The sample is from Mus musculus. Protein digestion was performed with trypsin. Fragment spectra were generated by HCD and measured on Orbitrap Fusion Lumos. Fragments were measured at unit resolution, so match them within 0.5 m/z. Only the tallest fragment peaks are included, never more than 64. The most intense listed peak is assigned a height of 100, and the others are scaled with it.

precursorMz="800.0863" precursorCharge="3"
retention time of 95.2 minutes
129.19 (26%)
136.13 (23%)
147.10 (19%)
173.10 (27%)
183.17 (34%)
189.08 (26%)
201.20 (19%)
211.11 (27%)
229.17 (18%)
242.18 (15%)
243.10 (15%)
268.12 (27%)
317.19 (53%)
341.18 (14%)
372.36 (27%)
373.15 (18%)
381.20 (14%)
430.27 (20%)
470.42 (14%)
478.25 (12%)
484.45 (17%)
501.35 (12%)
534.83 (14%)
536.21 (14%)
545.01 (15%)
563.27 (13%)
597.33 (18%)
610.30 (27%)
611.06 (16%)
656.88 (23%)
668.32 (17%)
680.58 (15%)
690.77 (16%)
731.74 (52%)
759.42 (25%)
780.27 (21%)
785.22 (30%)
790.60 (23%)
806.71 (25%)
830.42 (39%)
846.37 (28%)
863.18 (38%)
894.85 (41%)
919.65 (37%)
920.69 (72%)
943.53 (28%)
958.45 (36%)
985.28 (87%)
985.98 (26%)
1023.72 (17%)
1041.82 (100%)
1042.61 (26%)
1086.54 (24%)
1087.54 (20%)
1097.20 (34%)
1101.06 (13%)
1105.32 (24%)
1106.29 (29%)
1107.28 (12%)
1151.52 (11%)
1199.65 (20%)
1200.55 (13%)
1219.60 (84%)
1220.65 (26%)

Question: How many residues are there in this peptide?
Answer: 21 amino acid residues.

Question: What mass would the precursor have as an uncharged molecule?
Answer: With 1.00728 as the proton mass, (m/z − 1.00728) × 3 = 2397.237 Da.

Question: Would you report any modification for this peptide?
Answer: The answer is no.

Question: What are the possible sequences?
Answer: GMQLEDLRQQLQQAEEALVAK
Confidence: 99%
Other candidates: none

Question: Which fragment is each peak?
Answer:
147.10 y1
317.19 y3
430.27 y4
501.35 y5
759.42 y7
830.42 y8
958.45 y9
1086.54 y10
806.71 y14²⁺
863.18 y15²⁺
920.69 y16²⁺
189.08 b2
943.53 b8
536.21 b9²⁺
656.88 b11²⁺
785.22 b13²⁺
985.28 y17²⁺ or b17²⁺
1041.82 y18²⁺ or b18²⁺
1199.65 y11 or b10
1087.54 y10 iso1

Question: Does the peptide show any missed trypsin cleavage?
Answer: It contains 1, located after R8.

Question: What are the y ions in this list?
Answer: y1, y3, y4, y5, y7, y8, y9, y10, y14, y15 and y16.